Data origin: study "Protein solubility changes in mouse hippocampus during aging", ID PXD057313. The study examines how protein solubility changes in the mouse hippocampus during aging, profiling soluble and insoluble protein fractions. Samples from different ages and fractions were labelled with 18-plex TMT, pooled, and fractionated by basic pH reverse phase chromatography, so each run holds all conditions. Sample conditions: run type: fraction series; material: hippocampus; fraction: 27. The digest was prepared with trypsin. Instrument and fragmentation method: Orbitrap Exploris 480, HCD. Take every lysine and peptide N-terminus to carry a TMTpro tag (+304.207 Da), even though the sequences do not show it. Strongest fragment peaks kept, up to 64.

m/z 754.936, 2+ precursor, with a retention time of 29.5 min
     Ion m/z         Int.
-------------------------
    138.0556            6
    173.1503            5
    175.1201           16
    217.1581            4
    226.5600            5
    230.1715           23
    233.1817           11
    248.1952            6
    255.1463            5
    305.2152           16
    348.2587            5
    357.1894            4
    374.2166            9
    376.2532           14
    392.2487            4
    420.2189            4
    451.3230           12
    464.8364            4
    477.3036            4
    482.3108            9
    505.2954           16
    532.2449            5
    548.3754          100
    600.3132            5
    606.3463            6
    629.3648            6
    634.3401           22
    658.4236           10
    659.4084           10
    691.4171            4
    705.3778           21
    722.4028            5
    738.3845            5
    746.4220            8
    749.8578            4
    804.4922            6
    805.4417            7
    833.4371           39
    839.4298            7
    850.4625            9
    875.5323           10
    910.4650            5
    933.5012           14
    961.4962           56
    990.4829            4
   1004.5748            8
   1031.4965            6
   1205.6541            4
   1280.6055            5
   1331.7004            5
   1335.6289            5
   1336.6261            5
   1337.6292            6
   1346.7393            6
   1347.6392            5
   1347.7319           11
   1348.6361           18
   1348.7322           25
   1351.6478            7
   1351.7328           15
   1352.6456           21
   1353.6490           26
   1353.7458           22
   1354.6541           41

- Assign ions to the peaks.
  y1 +K	451.32
y2 +P	548.38
y4 +QQ	804.49
y5 +A	875.53
y6 +E	1004.57
b1 +A	376.25
b2 +E	505.30
b3 +E	634.34
b4 +A	705.38
b5 +Q	833.44
b6 +Q	961.50
y3-H2O	658.42
y3-NH3	659.41
a1	348.26
a2	477.30
a3	606.35
a5	805.44
a6	933.50
parent-NH3²⁺	746.42
cleaved tag	305.22

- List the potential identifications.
  * AEEAQQPK - confident
Looks chimeric with: SSMGATAPEAQR/2 at m/z 755.39, with y1 175.12, y3 374.22, y5 600.31, b5 738.38, b6 839.43, b7 910.47, y10 1031.50